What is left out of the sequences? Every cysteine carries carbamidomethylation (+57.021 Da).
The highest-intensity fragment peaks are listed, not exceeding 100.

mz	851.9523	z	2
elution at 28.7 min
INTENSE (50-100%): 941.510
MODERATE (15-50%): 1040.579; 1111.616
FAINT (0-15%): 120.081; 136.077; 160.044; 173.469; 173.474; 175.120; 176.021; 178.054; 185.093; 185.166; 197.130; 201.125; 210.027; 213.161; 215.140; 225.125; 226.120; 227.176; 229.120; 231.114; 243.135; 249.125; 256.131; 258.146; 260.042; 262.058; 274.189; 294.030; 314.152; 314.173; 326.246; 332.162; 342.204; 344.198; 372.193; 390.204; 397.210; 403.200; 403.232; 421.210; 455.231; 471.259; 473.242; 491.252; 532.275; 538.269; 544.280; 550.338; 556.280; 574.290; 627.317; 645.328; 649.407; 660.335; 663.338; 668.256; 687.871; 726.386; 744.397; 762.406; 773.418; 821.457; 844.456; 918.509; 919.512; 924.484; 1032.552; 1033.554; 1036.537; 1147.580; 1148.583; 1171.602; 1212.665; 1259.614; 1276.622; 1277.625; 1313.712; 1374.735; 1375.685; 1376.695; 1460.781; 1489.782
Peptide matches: {"ELFTTAVPALQEEVR": "99%"}
PTMs: none
Chemical formula: C76H123N19O25
Error: -2.2 ppm
Share of listed intensity explained: 60%
Bond coverage: 13 of 14
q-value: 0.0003
Order not fixed by the main ion series: E1-L2
Fragment assignments: 941.510 (y8); 1040.579 (y9); 1111.616 (y10); 1212.665 (y11); 1313.712 (y12); 243.135 (b2); 215.140 (a2); 120.081 (immonium F); 645.328 (b6-H2O); 175.120 (y1); 663.338 (b6); 274.189 (y2); 1460.781 (y13); 574.290 (b5-H2O); 473.242 (b4-H2O); 390.204 (b3); 471.259 (y8^2+); 744.397 (b7-H2O); 924.484 (y8-NH3); 844.456 (y7); 372.193 (b3-H2O); 773.418 (y6); 249.125 (int FT); 225.125 (b2-H2O); 660.335 (y5); 201.125 (int EV-CO); 403.232 (y3); 231.114 (int FT-H2O); 421.210 (int FTTA); 491.252 (b4); 197.130 (int VP); 229.120 (int EV); 532.275 (y4); 762.406 (b7)

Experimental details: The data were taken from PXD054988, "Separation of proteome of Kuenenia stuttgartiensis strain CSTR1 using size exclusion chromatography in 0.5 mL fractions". In terms of species, the sample is from Candidatus Kuenenia stuttgartensis. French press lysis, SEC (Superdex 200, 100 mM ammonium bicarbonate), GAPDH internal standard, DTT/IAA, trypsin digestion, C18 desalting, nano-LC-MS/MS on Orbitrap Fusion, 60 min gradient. The sample: run type: fraction series; strain: CSTR1; material: cell extract; extract: size exclusion fraction F3 (0.5 mL); fraction: F3. Digestion: trypsin. Tandem mass spectra were obtained on Orbitrap Fusion by means of HCD fragmentation.